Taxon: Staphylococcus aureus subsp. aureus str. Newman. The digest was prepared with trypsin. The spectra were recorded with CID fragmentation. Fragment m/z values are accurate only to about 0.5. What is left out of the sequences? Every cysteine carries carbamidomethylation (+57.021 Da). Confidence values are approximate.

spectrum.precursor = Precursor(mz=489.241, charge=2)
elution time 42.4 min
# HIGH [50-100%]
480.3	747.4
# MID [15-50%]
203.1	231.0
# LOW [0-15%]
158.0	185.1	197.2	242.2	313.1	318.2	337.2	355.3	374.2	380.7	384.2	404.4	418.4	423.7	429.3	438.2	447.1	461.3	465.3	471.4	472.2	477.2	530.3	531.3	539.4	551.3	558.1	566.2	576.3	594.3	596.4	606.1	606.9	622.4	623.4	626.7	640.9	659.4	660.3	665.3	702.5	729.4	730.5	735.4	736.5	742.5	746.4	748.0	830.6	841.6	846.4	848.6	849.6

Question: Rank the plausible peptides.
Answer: MVSEFAQR(+10) [0.99]

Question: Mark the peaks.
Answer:
- a(2), 203.1
- b(2), 231.0
- y(2), 313.1
- b(3), 318.2
- y(6)^2, 374.2
- y(3), 384.2
- b(4)-H2O, 429.3
- b(4), 447.1
- prec-H2O^2, 480.3
- y(4), 531.3
- b(5)-H2O, 576.3
- b(5), 594.3
- y(5), 660.3
- y(6), 747.4
- y(7), 846.4

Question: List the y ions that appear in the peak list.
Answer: y2, y3, y4, y5, y6 and y7.

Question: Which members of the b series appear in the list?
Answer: b2, b3, b4 and b5.

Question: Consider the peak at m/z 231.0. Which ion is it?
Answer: Ion: b(2). m/z: 231.0. Corresponds to the first 2 residues (MV), charge 1+.

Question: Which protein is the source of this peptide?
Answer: Trigger factor (tig, A6QHK9), residues 316 to 323.